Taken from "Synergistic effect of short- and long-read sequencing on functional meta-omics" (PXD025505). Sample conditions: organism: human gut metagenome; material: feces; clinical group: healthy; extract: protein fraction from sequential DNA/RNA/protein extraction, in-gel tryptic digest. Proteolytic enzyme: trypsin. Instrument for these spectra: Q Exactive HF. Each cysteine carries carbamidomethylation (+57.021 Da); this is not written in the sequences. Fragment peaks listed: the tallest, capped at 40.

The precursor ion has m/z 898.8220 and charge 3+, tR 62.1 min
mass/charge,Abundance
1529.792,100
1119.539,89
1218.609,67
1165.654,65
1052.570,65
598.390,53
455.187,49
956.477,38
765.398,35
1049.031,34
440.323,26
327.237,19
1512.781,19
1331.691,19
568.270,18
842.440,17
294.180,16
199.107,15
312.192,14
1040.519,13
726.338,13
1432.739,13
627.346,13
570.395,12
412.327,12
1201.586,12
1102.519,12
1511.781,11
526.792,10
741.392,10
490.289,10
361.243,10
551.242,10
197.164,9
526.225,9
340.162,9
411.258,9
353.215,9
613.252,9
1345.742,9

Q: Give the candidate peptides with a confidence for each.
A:
- KVVISAPAGNDLPTIVYNTNHETLK, probability 99%

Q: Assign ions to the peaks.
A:
mz,ion
199.107,internal-PT
294.180,internal-LPT-H2O
312.192,internal-LPT
327.237,b3
340.162,internal-PAGN
361.243,y3
411.258,internal-PTIV
412.327,a4
440.323,b4
455.187,internal-PAGND
490.289,y4
526.792,b11^2+
568.270,internal-PAGNDL
570.395,a6
598.390,b6
627.346,y5
741.392,y6
765.398,y13^2+
842.440,y7
956.477,y8
1040.519,y19-NH3^2+
1049.031,y19^2+
1052.570,b11
1102.519,y9-NH3
1119.539,y9
1165.654,b12
1201.586,y10-NH3
1218.609,y10
1331.691,y11
1345.742,b14-H2O
1432.739,y12
1511.781,y13-H2O
1512.781,y13-H2O 13C
1529.792,y13

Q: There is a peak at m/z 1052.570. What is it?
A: m/z 1052.570 is identified as b11, representing the first 11 residues (KVVISAPAGND), charge 1+.

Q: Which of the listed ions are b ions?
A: b3, b4, b6, b11 and b12.

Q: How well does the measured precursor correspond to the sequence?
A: Computed m/z 898.8202, giving +2.0 ppm error.

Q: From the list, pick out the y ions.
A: y3, y4, y5, y6, y7, y8, y9, y10, y11, y12, y13 and y19.